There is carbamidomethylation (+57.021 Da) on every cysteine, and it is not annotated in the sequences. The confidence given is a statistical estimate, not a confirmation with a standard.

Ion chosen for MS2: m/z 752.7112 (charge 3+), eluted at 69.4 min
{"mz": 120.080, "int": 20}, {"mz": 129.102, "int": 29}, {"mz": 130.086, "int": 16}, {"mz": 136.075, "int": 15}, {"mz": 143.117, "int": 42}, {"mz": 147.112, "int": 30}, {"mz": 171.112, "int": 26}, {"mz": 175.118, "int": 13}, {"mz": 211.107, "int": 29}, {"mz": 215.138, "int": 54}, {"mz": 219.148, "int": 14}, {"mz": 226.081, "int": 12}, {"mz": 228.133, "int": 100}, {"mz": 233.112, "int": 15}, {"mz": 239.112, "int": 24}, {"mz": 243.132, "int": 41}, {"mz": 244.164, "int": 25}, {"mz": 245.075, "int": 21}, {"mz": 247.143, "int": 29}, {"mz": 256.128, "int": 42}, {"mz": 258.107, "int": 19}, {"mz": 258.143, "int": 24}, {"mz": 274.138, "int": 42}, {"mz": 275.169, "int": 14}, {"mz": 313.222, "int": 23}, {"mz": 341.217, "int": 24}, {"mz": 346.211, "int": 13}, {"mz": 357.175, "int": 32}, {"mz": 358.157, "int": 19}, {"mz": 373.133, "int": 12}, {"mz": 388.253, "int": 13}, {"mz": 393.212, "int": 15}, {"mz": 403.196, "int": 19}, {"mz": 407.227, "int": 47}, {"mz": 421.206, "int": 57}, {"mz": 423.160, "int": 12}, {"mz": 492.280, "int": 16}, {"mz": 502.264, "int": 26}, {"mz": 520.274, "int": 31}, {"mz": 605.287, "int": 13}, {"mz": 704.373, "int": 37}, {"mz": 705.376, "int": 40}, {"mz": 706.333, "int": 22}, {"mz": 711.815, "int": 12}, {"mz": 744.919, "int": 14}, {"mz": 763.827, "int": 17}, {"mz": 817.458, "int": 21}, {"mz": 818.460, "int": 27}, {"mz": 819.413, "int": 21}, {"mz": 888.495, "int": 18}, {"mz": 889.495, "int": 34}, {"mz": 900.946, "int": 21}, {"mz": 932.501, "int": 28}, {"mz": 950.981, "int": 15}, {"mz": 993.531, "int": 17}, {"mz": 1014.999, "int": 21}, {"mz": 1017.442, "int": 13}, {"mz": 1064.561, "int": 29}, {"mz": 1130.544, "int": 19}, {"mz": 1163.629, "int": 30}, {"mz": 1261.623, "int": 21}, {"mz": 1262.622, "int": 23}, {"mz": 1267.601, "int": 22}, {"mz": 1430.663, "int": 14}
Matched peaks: 147.112 = y1 +K, 407.227 = y3 +PY, 1130.544 = y9, 1267.601 = y10 +H, 1430.663 = y11 +Y, 900.946 = y15^2, 1014.999 = y17^2 +EV, 228.133 = b2 +VQ, 357.175 = b3 +E, 129.102 = y1-H2O, 130.086 = y1-NH3, 211.107 = b2-NH3, 258.143 = int(VSA), 136.075 = immonium Y
Candidate: VQEVSAVLYHLDQTEHPYK [90%]
Elemental formula: C102H154N26O32; Protein: Ryanodine receptor 1 (Ryr1, E9PZQ0); Protein positions: 3597-3615; Species: Mus musculus; Order not shown by the fragments: V1-Q2, S5-L8, L11-H16, P17-Y18
Probably mixed in: IEDEQALGMQLQK (2+), giving 243.132 = b2, 275.169 = y2, 358.157 = b3, 388.253 = y3, 704.373 = y6, 817.458 = y7, 888.495 = y8

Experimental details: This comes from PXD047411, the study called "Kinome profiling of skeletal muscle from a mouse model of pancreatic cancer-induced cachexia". The origin of the sample is Mus musculus. The study examines how pancreatic cancer-induced cachexia changes the active kinome of skeletal muscle. Mice received orthotopic pancreatic cancer cells or a sham surgery. Quadriceps muscle was collected when tumour-bearing mice showed cachexia and was profiled by kinase inhibitor bead enrichment and LC-MS/MS. Experimental condition: strain: C57BL/6J; material: quadriceps muscle; extract: multiplexed kinase inhibitor bead enrichment. Protease used: trypsin. Tandem mass spectra were obtained on Q Exactive HF by means of HCD fragmentation.